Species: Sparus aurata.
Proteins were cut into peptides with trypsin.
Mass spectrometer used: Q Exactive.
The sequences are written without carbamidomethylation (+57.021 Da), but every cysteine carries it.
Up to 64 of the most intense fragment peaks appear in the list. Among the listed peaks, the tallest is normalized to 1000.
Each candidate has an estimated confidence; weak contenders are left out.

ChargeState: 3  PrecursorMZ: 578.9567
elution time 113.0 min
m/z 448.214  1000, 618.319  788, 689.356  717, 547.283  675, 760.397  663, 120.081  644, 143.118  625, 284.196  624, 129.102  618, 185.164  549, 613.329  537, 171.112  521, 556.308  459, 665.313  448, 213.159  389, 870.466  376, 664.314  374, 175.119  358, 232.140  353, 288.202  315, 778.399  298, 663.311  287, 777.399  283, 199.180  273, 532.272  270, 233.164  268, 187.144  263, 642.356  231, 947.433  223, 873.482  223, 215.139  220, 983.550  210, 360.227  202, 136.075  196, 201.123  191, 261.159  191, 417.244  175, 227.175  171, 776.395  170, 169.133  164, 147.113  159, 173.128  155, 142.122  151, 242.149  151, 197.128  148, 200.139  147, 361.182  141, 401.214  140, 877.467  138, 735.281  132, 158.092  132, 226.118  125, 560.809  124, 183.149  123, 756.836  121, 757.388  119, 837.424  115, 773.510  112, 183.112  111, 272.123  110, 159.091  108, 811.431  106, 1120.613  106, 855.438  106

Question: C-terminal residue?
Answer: Residue: arginine (R).

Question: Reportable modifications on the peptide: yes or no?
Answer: No, none.

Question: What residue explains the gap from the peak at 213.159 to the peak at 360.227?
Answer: The gap equals 147.068 and corresponds to phenylalanine (F), which has a residue mass of 147.068.

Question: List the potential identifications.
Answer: VIFLEDDDVAAVSEGR
Estimated probability: 99%

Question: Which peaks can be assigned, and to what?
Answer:
- immonium F, 120.08
- y1-NH3, 158.09
- y1, 175.12
- a2, 185.16
- b2, 213.16
- y2, 232.14
- internal VAA, 242.15
- b3, 360.23
- y3, 361.18
- y4, 448.21
- y5, 547.28
- y6, 618.32
- y7, 689.36
- b8, 947.43